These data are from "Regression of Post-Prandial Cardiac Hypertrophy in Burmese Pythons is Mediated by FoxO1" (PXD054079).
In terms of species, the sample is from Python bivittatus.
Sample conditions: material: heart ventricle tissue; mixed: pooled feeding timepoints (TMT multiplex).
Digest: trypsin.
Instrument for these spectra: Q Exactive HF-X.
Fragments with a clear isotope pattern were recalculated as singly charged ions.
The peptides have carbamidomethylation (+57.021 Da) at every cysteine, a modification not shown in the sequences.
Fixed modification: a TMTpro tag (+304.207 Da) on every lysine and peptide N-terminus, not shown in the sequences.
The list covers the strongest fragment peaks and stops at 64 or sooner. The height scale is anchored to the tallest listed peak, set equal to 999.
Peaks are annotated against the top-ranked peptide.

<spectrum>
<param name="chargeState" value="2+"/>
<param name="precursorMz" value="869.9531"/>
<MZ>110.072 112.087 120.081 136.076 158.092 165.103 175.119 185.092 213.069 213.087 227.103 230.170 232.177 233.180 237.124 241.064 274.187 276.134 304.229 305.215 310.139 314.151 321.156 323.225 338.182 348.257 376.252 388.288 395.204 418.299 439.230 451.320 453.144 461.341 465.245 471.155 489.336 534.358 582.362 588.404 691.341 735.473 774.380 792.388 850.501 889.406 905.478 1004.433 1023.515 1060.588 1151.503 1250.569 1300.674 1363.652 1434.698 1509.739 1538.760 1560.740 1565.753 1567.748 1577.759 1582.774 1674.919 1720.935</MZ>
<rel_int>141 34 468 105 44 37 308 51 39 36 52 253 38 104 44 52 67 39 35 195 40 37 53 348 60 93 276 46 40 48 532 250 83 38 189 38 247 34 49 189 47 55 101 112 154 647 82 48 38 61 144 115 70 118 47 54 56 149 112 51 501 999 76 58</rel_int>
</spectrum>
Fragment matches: y1 (175.12), y2 (338.18), y3 (439.23), y7 (889.41), y8 (1004.43), y9 (1151.50), y10 (1250.57), y11 (1363.65), b1 (376.25), b2 (489.34), b3 (588.40), b4 (735.47), b5 (850.50), b9 (1300.67), y1-NH3 (158.09), y2-NH3 (321.16), a1 (348.26), a2 (461.34), imm R-NH3 (112.09), imm F (120.08), imm Y (136.08), intact tag (305.22)
Hits:
1) ALVFDSTFDTYR: 0.99
Modified residues: only the fixed ones
Bonds covered: 8 of 11
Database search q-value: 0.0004
Neutral mass: 1737.892 Da
Residues whose order the peaks leave open: S6-D9